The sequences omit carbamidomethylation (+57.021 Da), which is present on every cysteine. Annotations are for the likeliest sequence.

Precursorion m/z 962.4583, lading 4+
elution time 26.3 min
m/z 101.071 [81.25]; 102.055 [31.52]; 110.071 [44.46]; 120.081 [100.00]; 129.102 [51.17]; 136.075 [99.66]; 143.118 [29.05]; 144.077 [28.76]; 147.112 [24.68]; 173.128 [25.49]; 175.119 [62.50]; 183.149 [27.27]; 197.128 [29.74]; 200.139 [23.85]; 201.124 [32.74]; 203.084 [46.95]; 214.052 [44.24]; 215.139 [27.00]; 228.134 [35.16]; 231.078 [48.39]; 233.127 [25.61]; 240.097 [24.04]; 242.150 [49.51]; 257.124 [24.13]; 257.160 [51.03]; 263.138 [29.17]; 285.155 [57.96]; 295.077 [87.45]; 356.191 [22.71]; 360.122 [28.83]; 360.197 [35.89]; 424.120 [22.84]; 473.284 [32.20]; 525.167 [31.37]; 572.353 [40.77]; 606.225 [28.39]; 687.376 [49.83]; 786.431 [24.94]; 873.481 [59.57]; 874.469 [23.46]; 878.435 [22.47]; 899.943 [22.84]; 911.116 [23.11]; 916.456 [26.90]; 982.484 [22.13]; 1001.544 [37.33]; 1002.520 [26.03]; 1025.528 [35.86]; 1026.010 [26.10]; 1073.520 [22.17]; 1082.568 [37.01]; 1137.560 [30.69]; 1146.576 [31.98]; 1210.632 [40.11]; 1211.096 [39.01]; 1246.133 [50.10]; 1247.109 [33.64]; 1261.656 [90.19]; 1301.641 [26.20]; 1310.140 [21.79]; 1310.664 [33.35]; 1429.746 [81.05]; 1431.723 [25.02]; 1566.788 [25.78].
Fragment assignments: 101.071 -> imm Q, 102.055 -> imm E, 110.071 -> imm H, 120.081 -> imm F, 136.075 -> imm Y, 173.128 -> internal TV-CO, 175.119 -> y1, 201.124 -> internal TV, 231.078 -> b2-CH4SO, 242.150 -> internal LQ, 257.124 -> internal QQ, 295.077 -> b2, 360.122 -> b3-CH4SO, 360.197 -> y4, 424.120 -> b3, 473.284 -> y5, 525.167 -> b4, 572.353 -> y6, 606.225 -> b5-H2O, 687.376 -> y7, 873.481 -> y9, 916.456 -> y17(2+), 1001.544 -> y10, 1025.528 -> y19(2+), 1137.560 -> y21-NH3(2+), 1146.576 -> y11-H2O, 1210.632 -> y22(2+), 1246.133 -> y23(2+), 1261.656 -> y12, 1301.641 -> y24-NH3(2+), 1310.140 -> y24(2+), 1429.746 -> y14
Match: M(ox)M(ox)ETVFSELQQAEQLFAHHQPAPYQSVDVLGAGR, very strong, 99%
PTMs: oxidation on M1 and oxidation on M2
Molecular formula: C168H256N46O54S2
Calculated mass: 3845.8141 Da
Share of listed intensity explained: 60%
Bonds covered: 17 of 33
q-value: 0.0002
Residues whose order the peaks leave open: V5-Q10, E13-L15, F16-A17, H18-Q20, P21-A22, P23-Y24, S26-V27, G31-G33

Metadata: Protease used: trypsin. Spectra were acquired by HCD fragmentation; the instrument was Q Exactive HF.